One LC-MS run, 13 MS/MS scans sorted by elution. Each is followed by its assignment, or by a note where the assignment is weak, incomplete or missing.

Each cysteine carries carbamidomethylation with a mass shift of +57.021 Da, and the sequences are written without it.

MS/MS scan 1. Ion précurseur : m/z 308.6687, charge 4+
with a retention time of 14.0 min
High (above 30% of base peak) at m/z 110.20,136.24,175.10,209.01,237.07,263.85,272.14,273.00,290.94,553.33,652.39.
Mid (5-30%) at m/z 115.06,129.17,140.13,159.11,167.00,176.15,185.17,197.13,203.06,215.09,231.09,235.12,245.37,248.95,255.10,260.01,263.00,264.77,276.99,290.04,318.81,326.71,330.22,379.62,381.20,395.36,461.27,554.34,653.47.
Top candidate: TELVHVSGHPR (confidence 0.75); else another sequence or form (confidence 0.25)
Precursor neutral mass: 1230.646 Da
Labelled peaks: 175.10 -> y1; 272.14 -> y2; 553.33 -> y5; 652.39 -> y6; 326.71 -> y6++; 395.36 -> y7++; 263.85 -> y7+++; 231.09 -> b2; 290.94 -> b5++; 255.10 -> y2-NH3; 203.06 -> a2; 110.20 -> imm. H; 554.34 -> y5 isotope

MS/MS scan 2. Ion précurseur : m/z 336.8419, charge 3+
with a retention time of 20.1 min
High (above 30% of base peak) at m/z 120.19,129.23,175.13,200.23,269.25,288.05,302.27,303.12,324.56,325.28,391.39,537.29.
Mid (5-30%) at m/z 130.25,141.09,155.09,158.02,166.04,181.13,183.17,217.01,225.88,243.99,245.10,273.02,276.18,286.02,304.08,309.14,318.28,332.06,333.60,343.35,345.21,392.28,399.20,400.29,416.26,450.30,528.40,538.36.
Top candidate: NLDESFKR (confidence 0.95)
Formula: C43H69N13O15; Matched intensity: 35%; Precursor neutral mass: 1007.504 Da
Labelled peaks: 175.13 -> y1; 450.30 -> y3; 537.29 -> y4; 269.25 -> y4++; 333.60 -> y5++; 391.39 -> y6++; 200.23 -> a2; 120.19 -> imm. F; 538.36 -> y4 isotope

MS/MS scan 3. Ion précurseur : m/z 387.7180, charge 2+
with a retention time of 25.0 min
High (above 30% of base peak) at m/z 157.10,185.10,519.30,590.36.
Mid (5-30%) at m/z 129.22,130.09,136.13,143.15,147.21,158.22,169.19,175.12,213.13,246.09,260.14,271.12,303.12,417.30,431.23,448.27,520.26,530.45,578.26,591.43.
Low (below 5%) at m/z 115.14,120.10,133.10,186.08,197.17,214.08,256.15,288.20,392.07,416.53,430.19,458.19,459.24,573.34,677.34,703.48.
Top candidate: ALAACIR (confidence 0.98)
Formula: C32H59N11O9S; Matched intensity: 68%; Precursor neutral mass: 773.421 Da
Labelled peaks: 175.12 -> y1; 288.20 -> y2; 448.27 -> y3; 519.30 -> y4; 260.14 -> y4++; 590.36 -> y5; 703.48 -> y6; 185.10 -> b2; 256.15 -> b3; 271.12 -> y2-NH3; 430.19 -> y3-H2O; 431.23 -> y3-NH3; 573.34 -> y5-NH3; 157.10 -> a2 or y1-H2O; 520.26 -> y4 isotope; 591.43 -> y5 isotope

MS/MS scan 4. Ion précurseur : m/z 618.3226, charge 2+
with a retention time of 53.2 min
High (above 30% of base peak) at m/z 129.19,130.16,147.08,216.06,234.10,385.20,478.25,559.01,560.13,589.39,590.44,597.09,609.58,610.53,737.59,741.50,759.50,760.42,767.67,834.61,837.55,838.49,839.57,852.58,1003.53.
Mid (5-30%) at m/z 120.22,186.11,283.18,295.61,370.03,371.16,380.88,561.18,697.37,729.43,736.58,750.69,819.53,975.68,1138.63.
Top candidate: no reliable match
Precursor neutral mass: 1234.631 Da

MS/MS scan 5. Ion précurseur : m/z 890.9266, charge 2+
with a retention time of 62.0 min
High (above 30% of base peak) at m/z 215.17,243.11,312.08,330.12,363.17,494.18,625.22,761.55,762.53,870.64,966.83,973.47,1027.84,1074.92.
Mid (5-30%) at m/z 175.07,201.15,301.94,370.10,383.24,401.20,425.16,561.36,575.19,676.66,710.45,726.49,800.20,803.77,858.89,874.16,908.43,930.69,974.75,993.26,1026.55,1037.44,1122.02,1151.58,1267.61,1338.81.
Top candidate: EISIAETEM[+15.9949]PGLMSTR (confidence 0.99)
Formula: C73H125N19O28S2; Matched intensity: 50%; Precursor neutral mass: 1779.839 Da
Labelled peaks: 175.07 -> y1; 363.17 -> y3; 494.18 -> y4; 761.55 -> y7; 908.43 -> y8; 1037.44 -> y9; 1267.61 -> y11; 243.11 -> b2; 330.12 -> b3; 312.08 -> b3-H2O; 425.16 -> b4-H2O; 215.17 -> a2; 625.22 -> b6-H2O or y11-H2O++; 726.49 -> y13++ or b7-H2O; 762.53 -> y7 isotope

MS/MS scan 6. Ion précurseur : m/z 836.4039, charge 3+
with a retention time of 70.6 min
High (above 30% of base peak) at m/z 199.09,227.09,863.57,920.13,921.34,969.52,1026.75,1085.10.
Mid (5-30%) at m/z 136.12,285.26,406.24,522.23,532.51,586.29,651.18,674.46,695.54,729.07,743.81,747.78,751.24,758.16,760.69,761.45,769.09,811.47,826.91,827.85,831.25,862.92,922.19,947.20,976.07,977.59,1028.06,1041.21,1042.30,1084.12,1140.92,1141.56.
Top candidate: unidentified
Precursor neutral mass: 2506.190 Da

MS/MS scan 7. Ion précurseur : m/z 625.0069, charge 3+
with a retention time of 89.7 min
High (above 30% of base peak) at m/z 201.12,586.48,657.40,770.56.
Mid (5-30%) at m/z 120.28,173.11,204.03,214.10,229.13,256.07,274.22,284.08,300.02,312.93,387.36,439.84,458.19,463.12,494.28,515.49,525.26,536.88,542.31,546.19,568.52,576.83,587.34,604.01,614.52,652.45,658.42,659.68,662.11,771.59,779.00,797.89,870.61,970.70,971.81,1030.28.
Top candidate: not identified
Precursor neutral mass: 1871.999 Da

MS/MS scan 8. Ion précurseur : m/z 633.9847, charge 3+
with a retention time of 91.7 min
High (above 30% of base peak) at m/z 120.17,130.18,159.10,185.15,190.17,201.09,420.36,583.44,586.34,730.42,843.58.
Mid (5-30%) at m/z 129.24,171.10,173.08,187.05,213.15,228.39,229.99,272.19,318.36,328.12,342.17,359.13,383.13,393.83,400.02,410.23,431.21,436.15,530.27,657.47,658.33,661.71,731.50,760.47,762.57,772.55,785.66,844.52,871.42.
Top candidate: LVEVDGEEWLFYTATK (confidence 0.90)
Formula: C89H130N18O28; Matched intensity: 47%; Precursor neutral mass: 1898.932 Da
Labelled peaks: 420.36 -> y4; 583.44 -> y5; 730.42 -> y6; 843.58 -> y7; 213.15 -> b2; 342.17 -> b3; 871.42 -> b8; 436.15 -> b8++; 129.24 -> y1-H2O; 185.15 -> a2; 120.17 -> imm. F; 159.10 -> imm. W; 731.50 -> y6 isotope

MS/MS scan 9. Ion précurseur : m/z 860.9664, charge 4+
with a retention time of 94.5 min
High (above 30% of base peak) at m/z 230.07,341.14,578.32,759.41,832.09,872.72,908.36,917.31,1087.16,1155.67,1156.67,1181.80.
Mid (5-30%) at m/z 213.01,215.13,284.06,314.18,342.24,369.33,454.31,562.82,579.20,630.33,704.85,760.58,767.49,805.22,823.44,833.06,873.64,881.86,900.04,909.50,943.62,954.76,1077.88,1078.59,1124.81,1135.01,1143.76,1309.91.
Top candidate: QKGGTLNVALHTLSLEVAPDQIPDAIEVDLAGR (confidence 0.90)
Formula: C150H250N42O50; Matched intensity: 60%; Precursor neutral mass: 3439.836 Da
Labelled peaks: 630.33 -> y6; 759.41 -> y7; 943.62 -> y9; 1155.67 -> y11; 578.32 -> y11++; 805.22 -> y15++; 954.76 -> y18++; 314.18 -> b3; 767.49 -> b15++; 832.09 -> b16++; 917.31 -> b18++; 1087.16 -> b21++; 1143.76 -> b22++; 215.13 -> y2-NH3; 454.31 -> b5-H2O; 823.44 -> b16-NH3++ or b16-H2O++; 872.72 -> y8 or b17-H2O++; 881.86 -> b17++ or y25+++; 760.58 -> y7 isotope; 1156.67 -> y11 isotope

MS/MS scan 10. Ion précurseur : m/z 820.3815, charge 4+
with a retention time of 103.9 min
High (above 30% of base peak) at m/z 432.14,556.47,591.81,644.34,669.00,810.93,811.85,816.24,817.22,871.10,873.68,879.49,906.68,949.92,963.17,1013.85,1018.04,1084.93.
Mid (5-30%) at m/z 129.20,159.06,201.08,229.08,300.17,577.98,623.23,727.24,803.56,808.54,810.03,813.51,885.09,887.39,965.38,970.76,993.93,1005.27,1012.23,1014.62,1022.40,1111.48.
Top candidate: none found
Precursor neutral mass: 3277.497 Da

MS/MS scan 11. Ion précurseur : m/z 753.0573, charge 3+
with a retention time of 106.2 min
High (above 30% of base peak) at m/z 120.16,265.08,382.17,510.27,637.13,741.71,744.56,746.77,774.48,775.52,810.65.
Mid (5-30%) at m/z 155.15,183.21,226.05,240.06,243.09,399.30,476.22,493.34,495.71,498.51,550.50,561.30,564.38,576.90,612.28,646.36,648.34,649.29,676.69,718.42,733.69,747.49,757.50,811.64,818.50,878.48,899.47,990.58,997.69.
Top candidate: EKAGEDVMGPIVGSIPGLNQFV (confidence 0.60); else another sequence or form (confidence 0.40)
Precursor neutral mass: 2256.150 Da
Labelled peaks: 265.08 -> y2; 774.48 -> y7; 564.38 -> b11++; 240.06 -> b2-H2O; 612.28 -> b6-H2O; 899.47 -> b9-H2O; 810.65 -> b17-H2O++; 120.16 -> imm. F; 775.52 -> y7 isotope

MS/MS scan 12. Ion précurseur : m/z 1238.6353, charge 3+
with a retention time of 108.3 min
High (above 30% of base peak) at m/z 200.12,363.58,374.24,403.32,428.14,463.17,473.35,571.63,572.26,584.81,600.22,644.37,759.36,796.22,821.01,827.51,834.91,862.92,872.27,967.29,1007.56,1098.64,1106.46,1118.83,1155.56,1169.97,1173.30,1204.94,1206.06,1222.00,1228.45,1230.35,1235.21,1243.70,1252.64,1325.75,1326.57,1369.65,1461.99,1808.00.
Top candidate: no reliable match
Precursor neutral mass: 3712.884 Da

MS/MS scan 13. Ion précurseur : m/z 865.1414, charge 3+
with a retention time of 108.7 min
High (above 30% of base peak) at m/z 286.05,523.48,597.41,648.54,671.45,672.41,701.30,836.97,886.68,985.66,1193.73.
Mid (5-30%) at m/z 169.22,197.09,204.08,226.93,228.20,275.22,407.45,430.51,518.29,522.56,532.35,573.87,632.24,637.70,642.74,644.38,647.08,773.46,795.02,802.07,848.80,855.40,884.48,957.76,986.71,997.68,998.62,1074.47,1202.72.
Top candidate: DGLVQFPTVMGGVVPVINVPGIEAGK (confidence 0.90)
Formula: C118H193N29O34S; Matched intensity: 38%; Precursor neutral mass: 2592.402 Da
Labelled peaks: 204.08 -> y2; 275.22 -> y3; 671.45 -> y7; 884.48 -> y9; 997.68 -> y10; 1193.73 -> y12; 597.41 -> y12++; 647.08 -> y13++; 286.05 -> b3; 957.76 -> b9; 1202.72 -> b12; 701.30 -> b14++; 855.40 -> b17++

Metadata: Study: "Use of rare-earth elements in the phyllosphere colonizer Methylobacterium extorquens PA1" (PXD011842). Sample species: Methylorubrum extorquens PA1. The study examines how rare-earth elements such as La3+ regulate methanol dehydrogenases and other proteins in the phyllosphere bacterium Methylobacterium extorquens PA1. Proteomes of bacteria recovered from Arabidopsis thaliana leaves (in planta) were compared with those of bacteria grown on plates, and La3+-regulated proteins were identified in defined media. Recorded for this sample: strain: PA1; material: bacterial cells. The digestion used trypsin. Peptides were fragmented with HCD and the spectra were recorded on Orbitrap Fusion. Low-resolution MS/MS; allow 0.5 m/z on fragment masses.